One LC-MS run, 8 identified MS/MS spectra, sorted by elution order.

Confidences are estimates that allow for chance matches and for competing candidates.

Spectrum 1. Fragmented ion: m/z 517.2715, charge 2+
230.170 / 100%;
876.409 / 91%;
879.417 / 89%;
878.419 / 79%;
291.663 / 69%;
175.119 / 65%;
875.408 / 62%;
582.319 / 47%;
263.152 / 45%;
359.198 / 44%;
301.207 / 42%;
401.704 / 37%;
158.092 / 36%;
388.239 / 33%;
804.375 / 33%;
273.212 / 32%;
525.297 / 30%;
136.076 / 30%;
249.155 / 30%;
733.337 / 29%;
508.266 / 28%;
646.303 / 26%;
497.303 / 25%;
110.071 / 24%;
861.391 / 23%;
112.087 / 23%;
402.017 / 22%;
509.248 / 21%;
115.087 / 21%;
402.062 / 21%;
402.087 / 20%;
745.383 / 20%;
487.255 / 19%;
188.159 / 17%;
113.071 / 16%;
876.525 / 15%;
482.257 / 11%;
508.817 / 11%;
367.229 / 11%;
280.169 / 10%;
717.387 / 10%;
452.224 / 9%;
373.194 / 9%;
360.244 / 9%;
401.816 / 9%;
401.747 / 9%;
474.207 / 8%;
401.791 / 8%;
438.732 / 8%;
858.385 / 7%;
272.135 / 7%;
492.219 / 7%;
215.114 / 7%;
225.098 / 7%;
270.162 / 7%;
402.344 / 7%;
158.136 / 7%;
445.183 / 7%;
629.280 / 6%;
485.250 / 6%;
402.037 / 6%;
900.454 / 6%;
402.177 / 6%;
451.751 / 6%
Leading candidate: [TMT6plex]-ASHGYGGR (99%)
Modifications: a TMT 6/10/11-plex tag on the N-terminus
Elemental formula: C41[13C]4H69N14[15N]O13
Bonds covered: 7 of 7
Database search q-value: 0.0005
Peak labels: 175.119: y(1), 452.224: y(4), 509.248: y(5), 646.303: y(6), 733.337: y(7), 301.207: b(1), 388.239: b(2), 525.297: b(3), 582.319: b(4), 291.663: b(4)++, 745.383: b(5), 373.194: b(5)++, 401.704: b(6)++, 158.092: y(1)-NH3, 215.114: y(2)-NH3, 272.135: y(3)-NH3, 492.219: y(5)-NH3, 629.280: y(6)-NH3, 273.212: a(1), 360.244: a(2), 497.303: a(3), 717.387: a(5), 508.266: prec-H2O++, 225.098: internal SH, 445.183: internal SHGY, 110.071: H immonium, 112.087: R-NH3 immonium, 136.076: Y immonium, 230.170: cleaved tag

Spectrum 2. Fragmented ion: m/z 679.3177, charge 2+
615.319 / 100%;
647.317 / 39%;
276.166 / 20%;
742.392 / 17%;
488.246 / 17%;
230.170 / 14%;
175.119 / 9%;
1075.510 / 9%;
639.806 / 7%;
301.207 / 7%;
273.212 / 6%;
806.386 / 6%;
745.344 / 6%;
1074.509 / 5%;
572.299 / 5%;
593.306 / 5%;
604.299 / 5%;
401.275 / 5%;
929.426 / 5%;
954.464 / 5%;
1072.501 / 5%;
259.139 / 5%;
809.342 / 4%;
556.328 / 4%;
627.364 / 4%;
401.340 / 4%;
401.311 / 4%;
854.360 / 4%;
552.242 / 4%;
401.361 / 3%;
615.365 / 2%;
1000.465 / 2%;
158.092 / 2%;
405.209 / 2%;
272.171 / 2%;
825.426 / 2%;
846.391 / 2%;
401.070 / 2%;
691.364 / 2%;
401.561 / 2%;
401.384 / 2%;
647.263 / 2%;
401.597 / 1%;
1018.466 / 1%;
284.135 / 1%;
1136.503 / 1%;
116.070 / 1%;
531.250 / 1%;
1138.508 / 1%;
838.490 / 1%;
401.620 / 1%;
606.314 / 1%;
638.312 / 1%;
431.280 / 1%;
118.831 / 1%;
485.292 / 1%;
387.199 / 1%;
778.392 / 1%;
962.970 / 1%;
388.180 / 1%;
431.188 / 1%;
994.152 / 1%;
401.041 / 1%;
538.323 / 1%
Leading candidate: [TMT6plex]-AM[Oxidation]TAADM[Oxidation]ETR (99%)
Modifications: a TMT 6/10/11-plex tag on the N-terminus, oxidation on M2 and oxidation on M7
Elemental formula: C50[13C]4H93N14[15N]O21S2
Bonds covered: 7 of 9
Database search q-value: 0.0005
Source protein: Calpain-5 (Capn5, Q8R4C0)
Protein's organism: Rattus norvegicus
Peak labels: 175.119: y(1), 276.166: y(2), 405.209: y(3), 552.242: y(4), 809.342: y(7), 301.207: b(1), 691.364: b(5), 806.386: b(6), 158.092: y(1)-NH3, 259.139: y(2)-NH3, 387.199: y(3)-H2O, 388.180: y(3)-NH3, 488.246: y(4)-CH4SO, 745.344: y(7)-CH4SO, 846.391: y(8)-CH4SO, 485.292: b(3)-CH4SO, 556.328: b(4)-CH4SO, 627.364: b(5)-CH4SO, 742.392: b(6)-CH4SO, 1018.466: b(8)-CH4SO, 273.212: a(1), 778.392: a(6), 647.317: prec-CH4SO++, 230.170: cleaved tag

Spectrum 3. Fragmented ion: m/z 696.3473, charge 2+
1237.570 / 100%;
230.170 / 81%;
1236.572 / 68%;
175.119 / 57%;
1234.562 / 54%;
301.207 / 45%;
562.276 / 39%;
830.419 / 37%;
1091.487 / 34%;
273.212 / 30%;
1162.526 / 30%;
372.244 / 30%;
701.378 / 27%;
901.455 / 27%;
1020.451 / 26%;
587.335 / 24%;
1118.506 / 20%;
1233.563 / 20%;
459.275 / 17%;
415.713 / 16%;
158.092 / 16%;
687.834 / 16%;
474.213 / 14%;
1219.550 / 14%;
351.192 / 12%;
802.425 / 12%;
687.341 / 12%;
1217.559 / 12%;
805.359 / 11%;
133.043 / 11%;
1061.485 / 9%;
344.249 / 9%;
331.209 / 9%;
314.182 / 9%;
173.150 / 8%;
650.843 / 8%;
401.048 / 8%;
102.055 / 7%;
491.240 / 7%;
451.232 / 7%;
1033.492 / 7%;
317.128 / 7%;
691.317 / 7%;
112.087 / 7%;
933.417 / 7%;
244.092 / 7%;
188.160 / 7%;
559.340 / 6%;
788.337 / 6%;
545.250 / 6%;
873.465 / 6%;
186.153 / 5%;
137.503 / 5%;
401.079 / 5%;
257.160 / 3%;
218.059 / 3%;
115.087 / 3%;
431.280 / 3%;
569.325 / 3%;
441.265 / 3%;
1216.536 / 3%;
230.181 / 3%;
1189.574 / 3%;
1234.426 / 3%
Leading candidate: [TMT6plex]-AASQNEAC[Carbamidomethyl]GVR (99%)
Modifications: a TMT 6/10/11-plex tag on the N-terminus and carbamidomethylation on C8
Elemental formula: C52[13C]4H95N18[15N]O20S
Bonds covered: 10 of 10
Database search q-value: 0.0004
Peak labels: 175.119: y(1), 331.209: y(3), 491.240: y(4), 562.276: y(5), 691.317: y(6), 805.359: y(7), 933.417: y(8), 1020.451: y(9), 1091.487: y(10), 301.207: b(1), 372.244: b(2), 459.275: b(3), 587.335: b(4), 701.378: b(5), 830.419: b(6), 901.455: b(7), 1061.485: b(8), 1118.506: b(9), 158.092: y(1)-NH3, 257.160: y(2)-NH3, 314.182: y(3)-NH3, 474.213: y(4)-NH3, 545.250: y(5)-NH3, 788.337: y(7)-NH3, 441.265: b(3)-H2O, 569.325: b(4)-H2O, 273.212: a(1), 344.249: a(2), 431.280: a(3), 559.340: a(4), 802.425: a(6), 873.465: a(7), 1033.492: a(8), 687.341: prec-H2O++, 687.834: prec-NH3++, 218.059: internal C[Carbamidomethyl]G, 244.092: internal NE, 317.128: internal C[Carbamidomethyl]GV, 102.055: E immonium, 112.087: R-NH3 immonium, 133.043: C(cam) immonium, 230.170: cleaved tag

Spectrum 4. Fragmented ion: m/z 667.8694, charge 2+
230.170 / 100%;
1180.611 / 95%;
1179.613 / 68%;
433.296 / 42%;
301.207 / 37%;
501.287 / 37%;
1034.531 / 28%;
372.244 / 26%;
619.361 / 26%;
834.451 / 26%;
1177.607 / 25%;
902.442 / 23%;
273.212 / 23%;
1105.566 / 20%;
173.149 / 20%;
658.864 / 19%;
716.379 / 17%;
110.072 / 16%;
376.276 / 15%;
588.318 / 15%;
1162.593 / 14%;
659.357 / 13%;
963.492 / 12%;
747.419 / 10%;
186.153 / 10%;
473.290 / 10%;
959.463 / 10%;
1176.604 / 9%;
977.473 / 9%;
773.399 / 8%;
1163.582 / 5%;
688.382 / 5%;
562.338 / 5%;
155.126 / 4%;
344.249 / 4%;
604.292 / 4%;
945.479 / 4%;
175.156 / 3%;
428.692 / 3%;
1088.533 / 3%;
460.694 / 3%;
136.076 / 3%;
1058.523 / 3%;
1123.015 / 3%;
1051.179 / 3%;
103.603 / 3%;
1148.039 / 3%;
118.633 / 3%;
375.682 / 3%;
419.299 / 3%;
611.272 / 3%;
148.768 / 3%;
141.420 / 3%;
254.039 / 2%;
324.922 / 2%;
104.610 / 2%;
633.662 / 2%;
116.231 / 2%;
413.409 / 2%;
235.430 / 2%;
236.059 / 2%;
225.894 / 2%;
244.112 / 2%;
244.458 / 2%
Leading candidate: [TMT6plex]-AAESQGEGK[TMT6plex] (99%)
Modifications: a TMT 6/10/11-plex tag on the N-terminus and a TMT 6/10/11-plex tag on K9
Elemental formula: C50[13C]8H97N13[15N]2O20
Bonds covered: 8 of 8
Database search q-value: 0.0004
Source protein: Small ribosomal subunit protein mS31 (Mrps31, B0BN56)
Protein's organism: Rattus norvegicus
Peak labels: 376.276: y(1), 433.296: y(2), 562.338: y(3), 619.361: y(4), 747.419: y(5), 834.451: y(6), 963.492: y(7), 1034.531: y(8), 301.207: b(1), 372.244: b(2), 501.287: b(3), 588.318: b(4), 716.379: b(5), 773.399: b(6), 902.442: b(7), 959.463: b(8), 945.479: y(7)-H2O, 273.212: a(1), 344.249: a(2), 473.290: a(3), 688.382: a(5), 658.864: prec-H2O++, 659.357: prec-NH3++, 230.170: cleaved tag

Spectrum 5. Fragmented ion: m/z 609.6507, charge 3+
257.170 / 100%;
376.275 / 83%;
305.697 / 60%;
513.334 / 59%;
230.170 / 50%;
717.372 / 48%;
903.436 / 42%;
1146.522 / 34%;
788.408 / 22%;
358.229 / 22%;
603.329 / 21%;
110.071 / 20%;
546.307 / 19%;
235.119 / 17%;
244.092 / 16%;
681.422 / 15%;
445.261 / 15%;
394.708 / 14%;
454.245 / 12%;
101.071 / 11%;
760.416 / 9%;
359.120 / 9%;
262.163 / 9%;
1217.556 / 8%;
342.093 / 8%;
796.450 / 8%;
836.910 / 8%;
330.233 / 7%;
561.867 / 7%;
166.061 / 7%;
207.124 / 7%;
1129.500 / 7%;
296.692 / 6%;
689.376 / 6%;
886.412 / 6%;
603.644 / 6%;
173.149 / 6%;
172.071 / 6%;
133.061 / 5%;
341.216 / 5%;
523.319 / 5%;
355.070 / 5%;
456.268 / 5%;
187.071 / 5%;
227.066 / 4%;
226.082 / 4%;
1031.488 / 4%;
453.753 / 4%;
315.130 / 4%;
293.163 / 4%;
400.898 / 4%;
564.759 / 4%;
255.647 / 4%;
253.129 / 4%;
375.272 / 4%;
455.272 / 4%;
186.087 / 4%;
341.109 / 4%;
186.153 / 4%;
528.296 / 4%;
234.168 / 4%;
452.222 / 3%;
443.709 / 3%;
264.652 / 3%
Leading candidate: [TMT6plex]-QSTGNADQDAPHK[TMT6plex] (99%)
Modifications: a TMT 6/10/11-plex tag on the N-terminus and a TMT 6/10/11-plex tag on K13
Elemental formula: C70[13C]8H125N21[15N]2O27
Bonds covered: 12 of 12
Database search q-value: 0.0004
Source protein: Protein O-mannosyl-transferase TMTC3 (Tmtc3, A6IG92)
Protein's organism: Rattus norvegicus
Peak labels: 376.275: y(1), 513.334: y(2), 257.170: y(2)++, 305.697: y(3)++, 681.422: y(4), 341.216: y(4)++, 796.450: y(5), 358.229: b(1), 445.261: b(2), 546.307: b(3), 603.329: b(4), 717.372: b(5), 788.408: b(6), 903.436: b(7), 1031.488: b(8), 1146.522: b(9), 1217.556: b(10), 453.753: y(6)-H2O++, 454.245: y(6)-NH3++, 528.296: b(3)-H2O, 886.412: b(7)-NH3, 1129.500: b(9)-NH3, 330.233: a(1), 689.376: a(5), 760.416: a(6), 603.644: prec-H2O+++, 172.071: internal GN, 186.087: internal NA, 187.071: internal AD, 207.124: internal PH-CO, 235.119: internal PH, 244.092: internal DQ, 315.130: internal ADQ, 359.120: internal DQD, 101.071: Q immonium, 110.071: H immonium, 230.170: cleaved tag

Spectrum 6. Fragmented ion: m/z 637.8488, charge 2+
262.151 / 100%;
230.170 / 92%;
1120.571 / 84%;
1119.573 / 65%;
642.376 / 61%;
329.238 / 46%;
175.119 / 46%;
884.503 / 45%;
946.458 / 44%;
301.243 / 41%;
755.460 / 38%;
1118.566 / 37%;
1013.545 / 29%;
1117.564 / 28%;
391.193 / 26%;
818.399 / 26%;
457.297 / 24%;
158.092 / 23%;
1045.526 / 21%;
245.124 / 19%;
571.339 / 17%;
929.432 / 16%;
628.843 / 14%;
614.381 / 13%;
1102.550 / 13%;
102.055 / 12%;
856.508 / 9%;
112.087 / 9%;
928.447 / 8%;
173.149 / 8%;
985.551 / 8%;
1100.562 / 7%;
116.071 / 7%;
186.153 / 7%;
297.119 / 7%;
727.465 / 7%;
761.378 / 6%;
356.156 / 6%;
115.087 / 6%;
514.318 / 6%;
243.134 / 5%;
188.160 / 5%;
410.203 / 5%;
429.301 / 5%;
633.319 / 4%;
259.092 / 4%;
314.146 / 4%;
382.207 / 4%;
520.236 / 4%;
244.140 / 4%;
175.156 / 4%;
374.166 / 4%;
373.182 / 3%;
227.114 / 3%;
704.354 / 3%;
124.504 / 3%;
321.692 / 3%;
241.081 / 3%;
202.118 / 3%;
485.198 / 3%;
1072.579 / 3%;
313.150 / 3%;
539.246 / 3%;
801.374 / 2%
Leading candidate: [TMT6plex]-VQGGALEESR (99%)
Modifications: a TMT 6/10/11-plex tag on the N-terminus
Elemental formula: C50[13C]4H92N15[15N]O19
Bonds covered: 9 of 9
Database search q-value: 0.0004
Peak labels: 175.119: y(1), 262.151: y(2), 391.193: y(3), 520.236: y(4), 633.319: y(5), 704.354: y(6), 761.378: y(7), 818.399: y(8), 946.458: y(9), 329.238: b(1), 457.297: b(2), 514.318: b(3), 571.339: b(4), 642.376: b(5), 755.460: b(6), 884.503: b(7), 1013.545: b(8), 158.092: y(1)-NH3, 244.140: y(2)-H2O, 245.124: y(2)-NH3, 373.182: y(3)-H2O, 374.166: y(3)-NH3, 801.374: y(8)-NH3, 928.447: y(9)-H2O, 929.432: y(9)-NH3, 301.243: a(1), 429.301: a(2), 614.381: a(5), 727.465: a(6), 856.508: a(7), 985.551: a(8), 628.843: prec-H2O++, 241.081: internal EE-H2O, 243.134: internal LE, 259.092: internal EE, 314.146: internal QGGA, 102.055: E immonium, 112.087: R-NH3 immonium, 230.170: cleaved tag

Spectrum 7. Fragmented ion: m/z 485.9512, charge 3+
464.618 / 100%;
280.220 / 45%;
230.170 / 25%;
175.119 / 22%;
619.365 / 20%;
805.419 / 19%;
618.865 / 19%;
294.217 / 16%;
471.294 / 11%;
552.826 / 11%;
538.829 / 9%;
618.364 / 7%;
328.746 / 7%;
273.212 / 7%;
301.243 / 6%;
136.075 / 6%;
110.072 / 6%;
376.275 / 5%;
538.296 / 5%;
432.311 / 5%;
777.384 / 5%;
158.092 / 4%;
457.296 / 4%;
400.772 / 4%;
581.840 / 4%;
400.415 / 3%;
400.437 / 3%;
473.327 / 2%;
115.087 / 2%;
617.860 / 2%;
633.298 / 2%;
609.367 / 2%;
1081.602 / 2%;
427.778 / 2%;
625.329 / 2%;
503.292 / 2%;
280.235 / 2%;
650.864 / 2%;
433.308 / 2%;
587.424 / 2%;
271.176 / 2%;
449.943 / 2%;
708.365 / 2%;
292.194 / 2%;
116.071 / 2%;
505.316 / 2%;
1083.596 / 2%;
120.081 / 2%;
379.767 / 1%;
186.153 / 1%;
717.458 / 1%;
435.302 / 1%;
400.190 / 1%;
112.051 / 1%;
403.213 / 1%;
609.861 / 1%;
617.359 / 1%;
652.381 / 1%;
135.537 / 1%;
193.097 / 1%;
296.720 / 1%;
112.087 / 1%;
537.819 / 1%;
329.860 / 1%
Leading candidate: [TMT6plex]-K[TMT6plex]PM[Oxidation]SSYLR (90%)
Modifications: a TMT 6/10/11-plex tag on the N-terminus, a TMT 6/10/11-plex tag on K1 and oxidation on M3
Elemental formula: C59[13C]8H112N14[15N]2O17S
Bonds covered: 5 of 7
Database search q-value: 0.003
Source protein: Transcription factor A, mitochondrial (Tfam, Q91ZW1)
Protein's organism: Rattus norvegicus
Peak labels: 175.119: y(1), 538.296: y(4), 625.329: y(5), 587.424: b(1), 294.217: b(1)++, 503.292: b(5)++, 158.092: y(1)-NH3, 271.176: y(2)-NH3, 708.365: y(6)-CH4SO, 805.419: y(7)-CH4SO, 464.618: prec-CH4SO+++, 112.087: R-NH3 immonium, 136.075: Y immonium, 230.170: cleaved tag

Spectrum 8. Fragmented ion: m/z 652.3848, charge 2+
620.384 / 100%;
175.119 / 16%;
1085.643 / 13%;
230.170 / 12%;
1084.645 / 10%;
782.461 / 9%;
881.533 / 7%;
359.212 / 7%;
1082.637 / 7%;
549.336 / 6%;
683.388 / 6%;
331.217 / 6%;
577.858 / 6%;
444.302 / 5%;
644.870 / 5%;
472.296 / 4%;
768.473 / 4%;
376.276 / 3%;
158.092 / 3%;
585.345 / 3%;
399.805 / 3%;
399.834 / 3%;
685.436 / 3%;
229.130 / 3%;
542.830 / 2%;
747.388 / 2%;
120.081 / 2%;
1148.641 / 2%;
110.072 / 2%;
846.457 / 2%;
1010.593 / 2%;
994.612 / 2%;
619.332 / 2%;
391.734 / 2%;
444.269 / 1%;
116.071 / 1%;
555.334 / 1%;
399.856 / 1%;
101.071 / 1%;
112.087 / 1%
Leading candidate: [TMT6plex]-ELM[Oxidation]QVVLAR (99%)
Modifications: a TMT 6/10/11-plex tag on the N-terminus and oxidation on M3
Elemental formula: C54[13C]4H103N14[15N]O16S
Bonds covered: 6 of 8
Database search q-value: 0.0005
Peak labels: 175.119: y(1), 685.436: y(6), 359.212: b(1), 472.296: b(2), 619.332: b(3), 747.388: b(4), 846.457: b(5), 158.092: y(1)-NH3, 229.130: y(2)-NH3, 768.473: y(7)-CH4SO, 555.334: b(3)-CH4SO, 683.388: b(4)-CH4SO, 782.461: b(5)-CH4SO, 881.533: b(6)-CH4SO, 994.612: b(7)-CH4SO, 331.217: a(1), 444.302: a(2), 620.384: prec-CH4SO++, 101.071: Q immonium, 112.087: R-NH3 immonium, 230.170: cleaved tag

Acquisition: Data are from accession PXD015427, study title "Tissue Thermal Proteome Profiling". Taxonomy: Rattus norvegicus. Peptides were generated by digestion with trypsin. Spectra were recorded on Q Exactive using HCD fragmentation.